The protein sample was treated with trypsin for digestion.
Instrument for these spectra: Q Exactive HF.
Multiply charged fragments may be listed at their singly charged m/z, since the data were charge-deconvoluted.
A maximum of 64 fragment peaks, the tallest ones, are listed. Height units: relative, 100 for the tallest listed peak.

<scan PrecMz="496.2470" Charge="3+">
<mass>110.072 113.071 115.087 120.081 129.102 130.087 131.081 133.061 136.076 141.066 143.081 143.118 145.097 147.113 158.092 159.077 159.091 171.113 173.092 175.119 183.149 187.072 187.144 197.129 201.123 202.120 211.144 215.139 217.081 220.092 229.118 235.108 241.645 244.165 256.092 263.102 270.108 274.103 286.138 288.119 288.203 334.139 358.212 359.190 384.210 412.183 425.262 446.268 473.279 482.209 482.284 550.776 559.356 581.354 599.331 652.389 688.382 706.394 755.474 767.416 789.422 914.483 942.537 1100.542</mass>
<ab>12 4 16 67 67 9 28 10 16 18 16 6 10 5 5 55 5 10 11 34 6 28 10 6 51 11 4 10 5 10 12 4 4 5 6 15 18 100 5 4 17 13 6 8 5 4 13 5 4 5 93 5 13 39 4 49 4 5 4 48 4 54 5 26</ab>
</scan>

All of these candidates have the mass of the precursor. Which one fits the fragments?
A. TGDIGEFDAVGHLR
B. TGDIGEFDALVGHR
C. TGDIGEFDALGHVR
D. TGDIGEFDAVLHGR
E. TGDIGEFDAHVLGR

Option A.

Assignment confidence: confident
Annotated peaks: H immonium 110.072, F immonium 120.081, a2 131.081, b2-18 141.066, int IG-28 143.118, y1-17 158.092, b2 159.077, int IG 171.113, y1 175.119, int GE 187.072, int DI-28 201.123, int DI 229.118, int FD-28 235.108, y4^2 241.645, b3-18 256.092, int FD 263.102, b3 274.103, int GDI 286.138, y2 288.203, int GEF 334.139, y7^2 384.210, y3 425.262, y4 482.284, y10^2 550.776, y5 581.354, y6 652.389, y7 767.416, y8 914.483, y10 1100.542